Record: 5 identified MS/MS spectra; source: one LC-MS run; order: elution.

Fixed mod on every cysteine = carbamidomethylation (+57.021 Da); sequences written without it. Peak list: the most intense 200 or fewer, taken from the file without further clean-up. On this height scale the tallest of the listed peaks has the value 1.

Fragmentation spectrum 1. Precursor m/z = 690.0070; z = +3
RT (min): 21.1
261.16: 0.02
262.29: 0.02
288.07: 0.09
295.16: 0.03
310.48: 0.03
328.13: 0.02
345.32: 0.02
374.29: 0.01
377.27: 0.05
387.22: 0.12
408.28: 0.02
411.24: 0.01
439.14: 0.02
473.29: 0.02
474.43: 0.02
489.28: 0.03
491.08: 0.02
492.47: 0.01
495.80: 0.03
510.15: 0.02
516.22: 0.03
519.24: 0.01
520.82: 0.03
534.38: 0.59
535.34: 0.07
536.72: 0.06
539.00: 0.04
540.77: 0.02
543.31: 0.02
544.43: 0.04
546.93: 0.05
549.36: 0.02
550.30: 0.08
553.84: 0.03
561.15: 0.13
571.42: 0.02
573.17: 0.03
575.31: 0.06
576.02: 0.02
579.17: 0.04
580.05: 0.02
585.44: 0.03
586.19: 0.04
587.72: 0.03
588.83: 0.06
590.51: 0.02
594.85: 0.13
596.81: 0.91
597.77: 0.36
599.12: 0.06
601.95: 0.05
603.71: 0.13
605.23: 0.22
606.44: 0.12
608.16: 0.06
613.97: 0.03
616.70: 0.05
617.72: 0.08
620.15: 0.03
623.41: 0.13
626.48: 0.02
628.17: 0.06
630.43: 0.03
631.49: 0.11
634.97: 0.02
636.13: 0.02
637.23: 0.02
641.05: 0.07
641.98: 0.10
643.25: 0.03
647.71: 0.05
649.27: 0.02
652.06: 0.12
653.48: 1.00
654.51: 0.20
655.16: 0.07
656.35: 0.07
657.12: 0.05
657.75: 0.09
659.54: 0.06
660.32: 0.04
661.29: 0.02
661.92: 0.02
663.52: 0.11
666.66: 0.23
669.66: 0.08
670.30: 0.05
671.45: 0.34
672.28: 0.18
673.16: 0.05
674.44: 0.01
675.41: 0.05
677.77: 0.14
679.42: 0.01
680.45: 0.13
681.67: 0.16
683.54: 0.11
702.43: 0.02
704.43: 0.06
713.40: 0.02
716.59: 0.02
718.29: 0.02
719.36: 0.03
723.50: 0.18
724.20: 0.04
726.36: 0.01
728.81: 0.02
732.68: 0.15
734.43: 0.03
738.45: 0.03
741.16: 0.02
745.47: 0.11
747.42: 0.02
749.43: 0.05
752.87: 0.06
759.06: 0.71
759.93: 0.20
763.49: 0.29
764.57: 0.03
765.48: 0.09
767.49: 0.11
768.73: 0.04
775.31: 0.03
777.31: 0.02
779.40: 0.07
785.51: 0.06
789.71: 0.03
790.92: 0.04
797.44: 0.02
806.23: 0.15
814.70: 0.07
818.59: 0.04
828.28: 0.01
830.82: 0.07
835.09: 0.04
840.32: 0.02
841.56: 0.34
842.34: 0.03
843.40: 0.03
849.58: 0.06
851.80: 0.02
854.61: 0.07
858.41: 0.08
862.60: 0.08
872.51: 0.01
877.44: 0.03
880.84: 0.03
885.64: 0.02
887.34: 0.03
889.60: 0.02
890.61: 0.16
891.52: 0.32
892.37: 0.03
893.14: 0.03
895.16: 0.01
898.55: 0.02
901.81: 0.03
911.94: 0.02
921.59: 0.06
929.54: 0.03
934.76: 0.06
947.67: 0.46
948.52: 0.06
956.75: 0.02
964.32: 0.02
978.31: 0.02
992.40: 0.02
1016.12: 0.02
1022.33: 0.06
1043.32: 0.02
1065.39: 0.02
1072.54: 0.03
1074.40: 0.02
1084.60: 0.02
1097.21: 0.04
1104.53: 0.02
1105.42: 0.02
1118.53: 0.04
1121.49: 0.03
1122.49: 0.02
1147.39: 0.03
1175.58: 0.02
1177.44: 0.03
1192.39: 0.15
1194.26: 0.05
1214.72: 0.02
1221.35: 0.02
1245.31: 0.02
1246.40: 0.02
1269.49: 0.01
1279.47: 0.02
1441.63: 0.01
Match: IACCEQMEVALASAFVLR
Estimated probability: 99%
Monoisotopic mass: 2066.9951 Da
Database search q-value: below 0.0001
Order taken from the database: I1-C3, C4-E8, A12-S13, L17-R18
Interpreted peaks: [(288.07, "y2"), (387.22, "y3"), (534.38, "y4"), (605.23, "y5"), (763.49, "y7"), (345.32, "b3"), (1022.33, "b8"), (1121.49, "b9"), (561.15, "b9 2+"), (1192.39, "b10"), (596.81, "b10 2+"), (653.48, "b11 2+"), (732.68, "b13 2+"), (841.56, "b15 2+"), (745.47, "y7-H2O"), (858.41, "y8-H2O"), (723.50, "b13-H2O 2+"), (759.06, "b14-H2O 2+"), (947.67, "y9 or b17 2+"), (535.34, "y4 13C"), (764.57, "y7 13C"), (1122.49, "b9 13C")]

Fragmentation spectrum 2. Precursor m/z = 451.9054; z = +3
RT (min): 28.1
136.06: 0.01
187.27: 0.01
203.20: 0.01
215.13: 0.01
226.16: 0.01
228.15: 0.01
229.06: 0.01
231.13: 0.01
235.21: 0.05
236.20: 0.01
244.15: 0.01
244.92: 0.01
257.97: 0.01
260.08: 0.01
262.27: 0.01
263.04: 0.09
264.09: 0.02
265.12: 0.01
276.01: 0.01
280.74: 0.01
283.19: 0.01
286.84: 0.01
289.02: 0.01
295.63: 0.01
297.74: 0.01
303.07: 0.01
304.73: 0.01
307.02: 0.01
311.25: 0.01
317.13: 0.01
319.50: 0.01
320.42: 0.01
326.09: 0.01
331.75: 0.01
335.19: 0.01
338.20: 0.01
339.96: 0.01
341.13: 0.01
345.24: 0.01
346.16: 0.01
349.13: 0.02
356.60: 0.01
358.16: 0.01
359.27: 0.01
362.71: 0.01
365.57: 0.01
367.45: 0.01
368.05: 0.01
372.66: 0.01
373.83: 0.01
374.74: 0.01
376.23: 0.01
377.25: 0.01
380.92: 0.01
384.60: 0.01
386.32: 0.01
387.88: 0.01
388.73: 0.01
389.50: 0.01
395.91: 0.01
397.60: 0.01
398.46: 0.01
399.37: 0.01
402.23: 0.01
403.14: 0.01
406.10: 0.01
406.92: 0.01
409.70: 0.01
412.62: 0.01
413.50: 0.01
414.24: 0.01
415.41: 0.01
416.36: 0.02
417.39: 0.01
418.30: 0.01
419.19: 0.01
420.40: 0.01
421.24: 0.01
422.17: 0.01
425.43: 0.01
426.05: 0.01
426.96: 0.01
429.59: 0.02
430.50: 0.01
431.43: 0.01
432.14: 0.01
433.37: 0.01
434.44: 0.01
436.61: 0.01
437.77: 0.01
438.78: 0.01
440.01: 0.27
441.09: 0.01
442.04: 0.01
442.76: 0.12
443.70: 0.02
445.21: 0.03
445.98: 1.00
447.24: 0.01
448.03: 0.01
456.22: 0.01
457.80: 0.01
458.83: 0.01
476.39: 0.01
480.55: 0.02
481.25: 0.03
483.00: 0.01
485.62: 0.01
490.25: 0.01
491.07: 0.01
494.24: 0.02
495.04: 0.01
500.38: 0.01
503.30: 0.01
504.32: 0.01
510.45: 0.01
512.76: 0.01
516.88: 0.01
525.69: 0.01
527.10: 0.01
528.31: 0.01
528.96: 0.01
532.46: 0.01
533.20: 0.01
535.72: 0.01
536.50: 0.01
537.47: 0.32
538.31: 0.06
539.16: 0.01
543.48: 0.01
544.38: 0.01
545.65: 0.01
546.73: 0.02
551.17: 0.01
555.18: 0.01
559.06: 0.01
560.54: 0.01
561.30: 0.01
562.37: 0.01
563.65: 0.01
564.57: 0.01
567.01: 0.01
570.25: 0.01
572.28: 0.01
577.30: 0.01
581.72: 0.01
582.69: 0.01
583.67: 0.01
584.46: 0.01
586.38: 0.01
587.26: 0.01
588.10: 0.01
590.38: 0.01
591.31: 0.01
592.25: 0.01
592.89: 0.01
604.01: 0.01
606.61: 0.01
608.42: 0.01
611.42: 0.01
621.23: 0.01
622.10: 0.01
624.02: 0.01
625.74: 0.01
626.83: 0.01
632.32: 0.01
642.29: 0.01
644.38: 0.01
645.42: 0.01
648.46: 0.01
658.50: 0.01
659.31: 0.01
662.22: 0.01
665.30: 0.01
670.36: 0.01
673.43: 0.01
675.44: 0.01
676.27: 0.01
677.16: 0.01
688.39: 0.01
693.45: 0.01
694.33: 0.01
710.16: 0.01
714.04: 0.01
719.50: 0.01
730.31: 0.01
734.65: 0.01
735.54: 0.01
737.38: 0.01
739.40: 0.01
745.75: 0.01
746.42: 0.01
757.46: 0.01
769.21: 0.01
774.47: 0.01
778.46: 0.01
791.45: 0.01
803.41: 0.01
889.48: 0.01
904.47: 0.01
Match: YVLALDAGTTSSR
Estimated probability: 90%
Monoisotopic mass: 1352.6936 Da
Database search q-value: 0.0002
Order taken from the database: Y1-V2, L3-R13
Interpreted peaks: [(263.04, "b2"), (445.21, "y9-H2O 2+"), (537.47, "y11-H2O 2+"), (494.24, "b10-H2O 2+"), (235.21, "a2"), (445.98, "p-H2O 3+")]

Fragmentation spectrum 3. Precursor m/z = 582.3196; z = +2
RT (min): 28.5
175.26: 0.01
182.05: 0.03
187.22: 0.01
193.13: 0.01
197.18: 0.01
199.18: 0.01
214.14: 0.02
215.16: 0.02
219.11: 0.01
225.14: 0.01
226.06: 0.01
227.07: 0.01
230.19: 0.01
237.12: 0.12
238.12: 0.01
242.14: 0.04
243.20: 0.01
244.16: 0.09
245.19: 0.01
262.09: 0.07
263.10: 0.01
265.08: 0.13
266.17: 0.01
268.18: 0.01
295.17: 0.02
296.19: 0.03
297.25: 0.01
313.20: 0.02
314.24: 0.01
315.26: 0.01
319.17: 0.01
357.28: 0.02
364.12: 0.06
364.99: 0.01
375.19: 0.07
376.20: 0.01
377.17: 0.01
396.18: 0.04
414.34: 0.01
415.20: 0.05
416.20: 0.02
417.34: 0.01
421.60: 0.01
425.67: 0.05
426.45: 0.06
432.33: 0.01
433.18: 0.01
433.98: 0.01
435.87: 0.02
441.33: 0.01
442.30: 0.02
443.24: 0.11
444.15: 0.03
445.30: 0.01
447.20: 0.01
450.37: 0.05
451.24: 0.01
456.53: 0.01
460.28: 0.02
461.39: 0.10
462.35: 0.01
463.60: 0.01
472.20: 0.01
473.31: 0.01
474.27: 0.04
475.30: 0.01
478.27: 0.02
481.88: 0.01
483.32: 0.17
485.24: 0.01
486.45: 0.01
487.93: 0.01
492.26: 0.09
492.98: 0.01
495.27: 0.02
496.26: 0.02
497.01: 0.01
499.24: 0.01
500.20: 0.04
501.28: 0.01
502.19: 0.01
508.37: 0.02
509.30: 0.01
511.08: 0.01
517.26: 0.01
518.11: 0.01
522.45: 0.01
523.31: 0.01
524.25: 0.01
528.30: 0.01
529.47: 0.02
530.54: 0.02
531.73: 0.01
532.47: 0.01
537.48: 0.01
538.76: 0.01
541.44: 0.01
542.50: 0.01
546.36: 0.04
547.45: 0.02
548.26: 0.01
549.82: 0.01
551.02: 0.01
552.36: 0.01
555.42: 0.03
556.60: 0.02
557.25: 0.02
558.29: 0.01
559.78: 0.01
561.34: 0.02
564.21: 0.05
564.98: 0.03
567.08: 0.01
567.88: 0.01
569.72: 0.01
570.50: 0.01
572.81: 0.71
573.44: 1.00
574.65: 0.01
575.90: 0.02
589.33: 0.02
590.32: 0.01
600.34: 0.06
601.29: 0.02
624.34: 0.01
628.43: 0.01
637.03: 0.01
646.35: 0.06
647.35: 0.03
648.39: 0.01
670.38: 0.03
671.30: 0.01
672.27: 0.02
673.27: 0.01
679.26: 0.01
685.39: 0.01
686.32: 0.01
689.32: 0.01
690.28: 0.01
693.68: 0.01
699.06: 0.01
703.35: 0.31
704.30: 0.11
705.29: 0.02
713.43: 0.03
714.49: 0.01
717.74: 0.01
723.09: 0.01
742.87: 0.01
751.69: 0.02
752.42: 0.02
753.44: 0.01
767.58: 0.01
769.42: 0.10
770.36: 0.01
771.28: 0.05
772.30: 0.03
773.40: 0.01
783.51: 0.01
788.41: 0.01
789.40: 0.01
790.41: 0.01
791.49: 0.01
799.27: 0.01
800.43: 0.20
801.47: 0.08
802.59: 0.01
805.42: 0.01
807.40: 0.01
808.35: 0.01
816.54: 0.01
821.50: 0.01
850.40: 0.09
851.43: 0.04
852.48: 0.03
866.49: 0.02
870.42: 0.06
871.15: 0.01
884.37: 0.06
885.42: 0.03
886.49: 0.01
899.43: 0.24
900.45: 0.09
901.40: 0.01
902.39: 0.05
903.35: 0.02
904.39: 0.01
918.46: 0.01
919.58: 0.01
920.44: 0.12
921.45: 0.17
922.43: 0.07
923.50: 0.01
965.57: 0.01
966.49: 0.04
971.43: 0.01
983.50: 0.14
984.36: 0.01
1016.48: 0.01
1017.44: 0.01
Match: TYVSLDQIPK
Estimated probability: 95%
Monoisotopic mass: 1162.6234 Da
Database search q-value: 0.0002
Order taken from the database: T1-Y2, D6-I8, P9-K10
Interpreted peaks: [(244.16, "y2"), (600.34, "y5"), (713.43, "y6"), (800.43, "y7"), (899.43, "y8"), (265.08, "b2"), (364.12, "b3"), (564.21, "b5"), (920.44, "b8"), (546.36, "b5-H2O"), (902.39, "b8-H2O"), (237.12, "a2"), (573.44, "p-H2O 2+"), (364.99, "b3 13C"), (547.45, "b5-H2O 13C"), (601.29, "y5 13C"), (714.49, "y6 13C"), (801.47, "y7 13C"), (900.45, "y8 13C")]

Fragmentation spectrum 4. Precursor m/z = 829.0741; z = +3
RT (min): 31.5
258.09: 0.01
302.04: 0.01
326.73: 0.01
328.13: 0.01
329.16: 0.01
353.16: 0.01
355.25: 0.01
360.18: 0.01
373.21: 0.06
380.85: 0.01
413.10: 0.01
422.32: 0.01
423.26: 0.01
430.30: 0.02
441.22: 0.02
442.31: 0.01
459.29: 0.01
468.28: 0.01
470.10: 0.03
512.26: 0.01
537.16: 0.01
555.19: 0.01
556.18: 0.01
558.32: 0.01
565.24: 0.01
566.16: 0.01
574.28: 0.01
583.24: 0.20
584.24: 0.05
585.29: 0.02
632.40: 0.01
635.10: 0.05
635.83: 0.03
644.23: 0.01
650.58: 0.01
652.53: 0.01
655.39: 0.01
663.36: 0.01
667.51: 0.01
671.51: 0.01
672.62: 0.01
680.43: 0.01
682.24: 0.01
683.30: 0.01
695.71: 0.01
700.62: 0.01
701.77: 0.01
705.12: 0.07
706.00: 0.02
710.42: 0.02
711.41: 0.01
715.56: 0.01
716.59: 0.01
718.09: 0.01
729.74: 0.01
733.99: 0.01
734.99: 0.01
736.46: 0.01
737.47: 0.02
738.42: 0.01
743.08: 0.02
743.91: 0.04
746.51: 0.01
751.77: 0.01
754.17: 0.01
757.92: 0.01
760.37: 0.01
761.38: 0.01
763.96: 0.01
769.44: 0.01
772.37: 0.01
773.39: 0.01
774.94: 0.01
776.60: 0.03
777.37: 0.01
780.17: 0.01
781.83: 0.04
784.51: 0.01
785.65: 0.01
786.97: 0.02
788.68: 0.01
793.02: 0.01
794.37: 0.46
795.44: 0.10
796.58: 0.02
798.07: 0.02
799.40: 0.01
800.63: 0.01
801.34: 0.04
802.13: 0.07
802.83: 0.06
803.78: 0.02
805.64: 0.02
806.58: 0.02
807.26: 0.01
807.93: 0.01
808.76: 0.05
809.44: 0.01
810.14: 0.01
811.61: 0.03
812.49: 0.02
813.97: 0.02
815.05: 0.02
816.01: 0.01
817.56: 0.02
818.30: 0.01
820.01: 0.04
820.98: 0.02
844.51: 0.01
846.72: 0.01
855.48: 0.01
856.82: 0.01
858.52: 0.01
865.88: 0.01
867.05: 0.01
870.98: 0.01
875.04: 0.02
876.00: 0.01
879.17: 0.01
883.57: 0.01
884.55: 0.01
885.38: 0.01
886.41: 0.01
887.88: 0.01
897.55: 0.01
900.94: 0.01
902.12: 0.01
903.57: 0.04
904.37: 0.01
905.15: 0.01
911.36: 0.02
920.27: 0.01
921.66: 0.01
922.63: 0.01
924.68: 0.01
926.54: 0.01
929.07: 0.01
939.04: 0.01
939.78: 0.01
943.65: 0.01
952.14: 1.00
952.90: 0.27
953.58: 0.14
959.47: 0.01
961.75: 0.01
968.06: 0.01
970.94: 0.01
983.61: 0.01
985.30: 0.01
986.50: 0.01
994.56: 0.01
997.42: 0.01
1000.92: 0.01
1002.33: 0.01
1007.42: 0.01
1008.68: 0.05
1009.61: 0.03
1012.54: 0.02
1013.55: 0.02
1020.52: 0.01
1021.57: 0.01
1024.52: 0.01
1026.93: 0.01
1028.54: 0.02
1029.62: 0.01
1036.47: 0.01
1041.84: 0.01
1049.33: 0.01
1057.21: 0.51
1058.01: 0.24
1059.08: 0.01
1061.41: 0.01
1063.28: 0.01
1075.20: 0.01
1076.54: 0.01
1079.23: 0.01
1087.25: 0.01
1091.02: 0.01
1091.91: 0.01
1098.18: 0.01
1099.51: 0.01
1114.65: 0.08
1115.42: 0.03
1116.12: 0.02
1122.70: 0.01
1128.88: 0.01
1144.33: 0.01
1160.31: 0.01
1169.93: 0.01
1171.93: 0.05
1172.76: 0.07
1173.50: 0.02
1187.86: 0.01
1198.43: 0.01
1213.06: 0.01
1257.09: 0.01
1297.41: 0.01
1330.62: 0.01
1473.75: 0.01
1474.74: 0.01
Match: AADDPIPGFMEGDAATRPQDVALK
Estimated probability: 99%
Monoisotopic mass: 2484.1955 Da
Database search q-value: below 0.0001
Order taken from the database: M10-K24
Interpreted peaks: [(801.34, "y15 2+"), (875.04, "y16 2+"), (903.57, "y17 2+"), (952.14, "y18 2+"), (1008.68, "y19 2+"), (1057.21, "y20 2+"), (705.12, "y20 3+"), (1114.65, "y21 2+"), (1171.93, "y22 2+"), (781.83, "y22 3+"), (805.64, "y23 3+"), (373.21, "b4"), (470.10, "b5"), (583.24, "b6"), (584.24, "b6 13C")]

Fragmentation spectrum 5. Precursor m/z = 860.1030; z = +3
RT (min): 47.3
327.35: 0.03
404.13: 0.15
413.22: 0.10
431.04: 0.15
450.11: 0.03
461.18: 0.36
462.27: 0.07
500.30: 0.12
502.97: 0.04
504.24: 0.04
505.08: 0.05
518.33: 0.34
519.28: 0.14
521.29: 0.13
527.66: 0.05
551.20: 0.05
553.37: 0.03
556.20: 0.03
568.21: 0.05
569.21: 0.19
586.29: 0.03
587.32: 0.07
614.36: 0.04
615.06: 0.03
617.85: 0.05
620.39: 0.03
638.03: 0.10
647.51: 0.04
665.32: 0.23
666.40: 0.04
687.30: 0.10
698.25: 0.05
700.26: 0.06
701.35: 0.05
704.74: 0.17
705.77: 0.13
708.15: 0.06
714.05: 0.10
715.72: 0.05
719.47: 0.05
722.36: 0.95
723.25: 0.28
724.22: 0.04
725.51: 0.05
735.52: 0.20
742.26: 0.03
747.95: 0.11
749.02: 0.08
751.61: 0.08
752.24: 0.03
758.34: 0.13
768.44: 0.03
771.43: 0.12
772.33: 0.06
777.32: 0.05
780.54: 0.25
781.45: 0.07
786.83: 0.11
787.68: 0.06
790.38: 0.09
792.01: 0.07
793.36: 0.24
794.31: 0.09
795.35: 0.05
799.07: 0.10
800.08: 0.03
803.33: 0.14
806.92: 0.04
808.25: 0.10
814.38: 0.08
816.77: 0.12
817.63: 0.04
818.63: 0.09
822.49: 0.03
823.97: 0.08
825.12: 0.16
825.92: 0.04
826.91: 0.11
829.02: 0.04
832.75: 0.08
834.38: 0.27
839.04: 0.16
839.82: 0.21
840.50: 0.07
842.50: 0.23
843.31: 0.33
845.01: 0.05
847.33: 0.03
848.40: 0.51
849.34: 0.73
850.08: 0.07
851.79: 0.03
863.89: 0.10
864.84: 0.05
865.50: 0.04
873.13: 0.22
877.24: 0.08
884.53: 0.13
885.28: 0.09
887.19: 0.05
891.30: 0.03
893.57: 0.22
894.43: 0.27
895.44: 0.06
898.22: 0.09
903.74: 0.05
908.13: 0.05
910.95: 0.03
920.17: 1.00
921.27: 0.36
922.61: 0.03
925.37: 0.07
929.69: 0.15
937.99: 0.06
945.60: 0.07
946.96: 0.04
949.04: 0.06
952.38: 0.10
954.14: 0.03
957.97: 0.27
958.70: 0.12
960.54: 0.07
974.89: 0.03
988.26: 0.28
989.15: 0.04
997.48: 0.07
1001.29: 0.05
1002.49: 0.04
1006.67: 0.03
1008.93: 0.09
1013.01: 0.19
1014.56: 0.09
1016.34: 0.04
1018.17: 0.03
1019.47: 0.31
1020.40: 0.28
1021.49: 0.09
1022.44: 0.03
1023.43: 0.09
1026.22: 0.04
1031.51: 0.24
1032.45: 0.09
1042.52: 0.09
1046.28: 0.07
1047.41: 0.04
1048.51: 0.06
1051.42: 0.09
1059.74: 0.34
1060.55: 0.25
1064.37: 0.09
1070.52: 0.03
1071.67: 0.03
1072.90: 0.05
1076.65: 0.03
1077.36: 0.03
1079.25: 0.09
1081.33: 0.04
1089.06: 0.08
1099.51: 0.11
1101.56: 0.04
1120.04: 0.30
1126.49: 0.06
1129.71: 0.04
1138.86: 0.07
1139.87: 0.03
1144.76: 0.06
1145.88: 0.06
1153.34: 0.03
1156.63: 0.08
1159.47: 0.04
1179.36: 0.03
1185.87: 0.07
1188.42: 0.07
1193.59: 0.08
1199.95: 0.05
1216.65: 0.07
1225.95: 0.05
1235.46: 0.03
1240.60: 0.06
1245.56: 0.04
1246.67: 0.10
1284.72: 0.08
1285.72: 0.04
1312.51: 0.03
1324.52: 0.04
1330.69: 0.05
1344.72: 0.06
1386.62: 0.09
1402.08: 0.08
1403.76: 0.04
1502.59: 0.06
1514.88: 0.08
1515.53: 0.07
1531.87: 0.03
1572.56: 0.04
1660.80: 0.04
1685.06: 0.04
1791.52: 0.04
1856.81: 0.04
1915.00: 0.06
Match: LASENATFGQPEVGLGITAGFGGTQR
Estimated probability: 99%
Monoisotopic mass: 2577.2823 Da
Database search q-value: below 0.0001
Order taken from the database: L1-A6, G9-Q10, P11-E12, G14-L15, T24-R26
Interpreted peaks: [(404.13, "y3"), (461.18, "y4"), (518.33, "y5"), (665.32, "y6"), (722.36, "y7"), (793.36, "y8"), (894.43, "y9"), (617.85, "y13 2+"), (780.54, "y16 2+"), (873.13, "y18 2+"), (586.29, "b6"), (687.30, "b7"), (834.38, "b8"), (1019.47, "b10"), (1245.56, "b12"), (1344.72, "b13"), (1514.88, "b15"), (758.34, "b15 2+"), (786.83, "b16 2+"), (843.31, "b17 2+"), (893.57, "b18 2+"), (957.97, "b20 2+"), (1031.51, "b21 2+"), (1059.74, "b22 2+"), (500.30, "y5-H2O"), (771.43, "y16-H2O 2+"), (863.89, "y18-H2O 2+"), (568.21, "b6-H2O"), (569.21, "b6-NH3"), (1099.51, "b11-NH3"), (884.53, "b18-H2O 2+"), (920.17, "b19-H2O 2+"), (1079.25, "b23-H2O 2+"), (1193.59, "b25-H2O 2+"), (462.27, "y4 13C"), (519.28, "y5 13C"), (666.40, "y6 13C"), (723.25, "y7 13C"), (794.31, "y8 13C"), (895.44, "y9 13C")]

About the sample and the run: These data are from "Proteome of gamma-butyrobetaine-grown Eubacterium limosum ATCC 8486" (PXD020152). organism=Eubacterium limosum. The sample: strain: ATCC 8486; genome: CP019962.1; material: cells; treatment: gamma-butyrobetaine as growth substrate; dose: 50 mM; medium: defined anaerobic low salt medium. Cleaved with trypsin. The instrument was Orbitrap Fusion. Expect fragment mass errors of up to 0.5 m/z.